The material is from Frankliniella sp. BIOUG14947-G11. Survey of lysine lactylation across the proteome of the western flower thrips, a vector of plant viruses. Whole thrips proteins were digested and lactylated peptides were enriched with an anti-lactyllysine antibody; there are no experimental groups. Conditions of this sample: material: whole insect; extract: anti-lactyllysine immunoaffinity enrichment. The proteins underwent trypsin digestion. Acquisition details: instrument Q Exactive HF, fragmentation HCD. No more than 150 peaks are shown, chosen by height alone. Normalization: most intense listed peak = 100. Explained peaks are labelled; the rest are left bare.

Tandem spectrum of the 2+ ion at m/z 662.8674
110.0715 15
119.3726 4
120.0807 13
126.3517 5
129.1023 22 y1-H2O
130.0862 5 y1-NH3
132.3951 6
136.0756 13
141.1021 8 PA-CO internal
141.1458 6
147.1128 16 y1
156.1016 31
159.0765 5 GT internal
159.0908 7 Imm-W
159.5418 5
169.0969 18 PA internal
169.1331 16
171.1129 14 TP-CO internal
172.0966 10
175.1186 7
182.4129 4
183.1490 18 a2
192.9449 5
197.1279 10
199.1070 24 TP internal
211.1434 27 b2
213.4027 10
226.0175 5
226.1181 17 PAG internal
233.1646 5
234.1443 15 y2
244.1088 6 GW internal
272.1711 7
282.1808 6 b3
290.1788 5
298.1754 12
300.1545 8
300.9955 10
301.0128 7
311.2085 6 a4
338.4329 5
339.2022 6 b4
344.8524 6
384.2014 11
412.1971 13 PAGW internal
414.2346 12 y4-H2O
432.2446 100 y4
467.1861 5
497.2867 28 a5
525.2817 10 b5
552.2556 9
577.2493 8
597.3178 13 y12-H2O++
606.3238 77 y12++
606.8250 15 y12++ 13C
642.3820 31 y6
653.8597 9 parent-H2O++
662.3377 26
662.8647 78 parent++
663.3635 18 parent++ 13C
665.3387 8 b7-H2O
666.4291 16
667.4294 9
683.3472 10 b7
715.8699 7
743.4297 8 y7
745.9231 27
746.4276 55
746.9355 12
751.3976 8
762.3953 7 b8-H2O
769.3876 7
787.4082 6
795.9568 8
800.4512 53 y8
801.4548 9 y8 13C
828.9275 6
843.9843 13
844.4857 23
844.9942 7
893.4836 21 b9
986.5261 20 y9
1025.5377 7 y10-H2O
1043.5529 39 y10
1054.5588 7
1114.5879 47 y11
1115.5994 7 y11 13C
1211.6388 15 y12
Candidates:
1) LPAGWGTPIPTSK [0.99]
Modified residues: none | Calculated mass: 1323.7187 Da | Cleavages seen: 10 of 12 | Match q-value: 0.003 | Neutral mass: 1323.720 Da | Cleavage: one end was not made by the enzyme